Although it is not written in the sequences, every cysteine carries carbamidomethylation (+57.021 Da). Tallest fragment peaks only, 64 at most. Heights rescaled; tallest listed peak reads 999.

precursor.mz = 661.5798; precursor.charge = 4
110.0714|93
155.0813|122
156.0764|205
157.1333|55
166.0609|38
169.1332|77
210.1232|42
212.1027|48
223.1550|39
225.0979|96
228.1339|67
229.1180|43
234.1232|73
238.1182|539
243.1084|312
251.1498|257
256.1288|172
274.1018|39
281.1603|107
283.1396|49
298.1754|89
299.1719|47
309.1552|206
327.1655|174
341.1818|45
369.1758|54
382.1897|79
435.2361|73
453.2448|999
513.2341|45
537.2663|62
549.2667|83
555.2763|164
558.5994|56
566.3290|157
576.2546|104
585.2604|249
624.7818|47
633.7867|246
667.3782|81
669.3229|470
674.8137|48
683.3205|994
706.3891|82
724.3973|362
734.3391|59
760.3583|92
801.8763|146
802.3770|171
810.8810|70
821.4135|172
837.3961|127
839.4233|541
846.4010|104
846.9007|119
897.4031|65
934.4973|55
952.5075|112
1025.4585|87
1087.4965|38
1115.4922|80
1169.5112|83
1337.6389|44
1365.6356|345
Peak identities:
- 453.24: y4+
- 683.32: b12++
- 839.42: y8+
- 238.12: int PGT-H2O
- 724.40: y7+
- 1365.64: b12+
- 243.11: y2+
- 251.15: b2+
- 585.26: b10++
- 633.79: b11++
- 156.08: y1+
- 327.17: int PGTA
- 256.13: int PGT
- 821.41: y8-H2O+
- 802.38: b15-H2O++ M+1
- 555.28: int PGTAIN[Deamidated]
- 566.33: y5+
- 801.88: b15-H2O++
- 837.40: b16-H2O++
- 155.08: int GP
- 846.90: b16++ M+1
- 952.51: y9+
- 846.40: b16++
- 576.25: b10-H2O++
- 225.10: y2-H2O+
- 110.07: immonium H
- 760.36: b14++
- 298.18: int PLS
- 1025.46: b8+
- 1169.51: b10+
- 706.39: y7-H2O+
- 667.38: y6+
- 382.19: b3+
- 435.24: y4-H2O+
- 810.88: b15++
- 897.40: b7+
- 734.34: b6+
- 934.50: y9-H2O+
- 674.81: b12-NH3++
- 624.78: b11-H2O++
- 513.23: b8++
- 341.18: int SGPV
- 1337.64: a12+
- 229.12: int IN[Deamidated]
- 223.16: a2+
- 274.10: int N[Deamidated]GT
Sequence: LHMSQHYQSGPVPGTAIN[Deamidated]GTLPLSH, probability 99%
PTMs: deamidation on N18; Elemental formula: C116H179N33O36S; Theoretical neutral mass: 2642.2911 Da; Cleavages seen: 18 of 24; Observed mass: 2642.290 Da

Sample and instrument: Material from Homo sapiens was analysed. Fragmentation method: HCD.